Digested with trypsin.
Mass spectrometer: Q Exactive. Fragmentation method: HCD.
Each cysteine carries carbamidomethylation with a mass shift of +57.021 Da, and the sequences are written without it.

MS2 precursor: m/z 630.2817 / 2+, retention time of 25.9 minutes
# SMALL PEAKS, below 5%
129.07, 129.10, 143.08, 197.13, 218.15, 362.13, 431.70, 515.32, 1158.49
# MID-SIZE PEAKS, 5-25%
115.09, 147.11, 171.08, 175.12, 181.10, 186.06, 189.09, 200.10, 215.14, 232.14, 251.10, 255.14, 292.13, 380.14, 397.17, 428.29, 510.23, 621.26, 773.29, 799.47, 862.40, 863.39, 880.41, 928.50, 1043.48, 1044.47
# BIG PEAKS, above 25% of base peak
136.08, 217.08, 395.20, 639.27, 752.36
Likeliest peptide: TDYQLEDYGR - 0.99
Mods: none; Chemical formula: C54H78N14O21; Calculated mass: 1258.5466 Da; Intensity explained: 75%; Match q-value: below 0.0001; Precursor neutral mass: 1258.549 Da
Marked peaks: {"136.08": "Imm-Y", "752.36": "y6", "395.20": "y3", "639.27": "y5", "217.08": "b2", "292.13": "internal-YQ", "863.39": "y7-NH3", "510.23": "y4", "880.41": "y7", "1043.48": "y8", "189.09": "a2", "380.14": "b3", "232.14": "y2", "862.40": "y7-H2O", "175.12": "y1", "621.26": "y5-H2O", "362.13": "b3-H2O", "431.70": "y7-H2O 2+"}